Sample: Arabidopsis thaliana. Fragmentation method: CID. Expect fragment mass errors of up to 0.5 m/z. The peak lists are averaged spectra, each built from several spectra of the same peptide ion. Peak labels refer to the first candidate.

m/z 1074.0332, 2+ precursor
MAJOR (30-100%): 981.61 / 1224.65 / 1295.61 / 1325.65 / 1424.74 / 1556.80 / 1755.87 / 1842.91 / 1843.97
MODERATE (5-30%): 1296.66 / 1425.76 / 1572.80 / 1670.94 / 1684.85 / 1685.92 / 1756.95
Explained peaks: 1224.65 (y11), 1295.61 (b10), 1296.66 (b10 M+1), 1325.65 (y12), 1424.74 (y13), 1425.76 (y13 M+1), 1670.94 (b13), 1684.85 (y15), 1685.92 (y15 M+1), 1755.87 (y16), 1756.95 (y16 M+1)
Interpretation: (+304.21)-SAEMVTDEGAIYVTSNR
Chance of being right: 0.90
Modified residues: an iTRAQ 8-plex tag on the N-terminus | Chemical formula: C83[13C]7H147N24[15N]O33S | Protein's organism: Arabidopsis thaliana | Residues the ladder does not order: E3-M4, D7-A10, I11-V13, T14-R17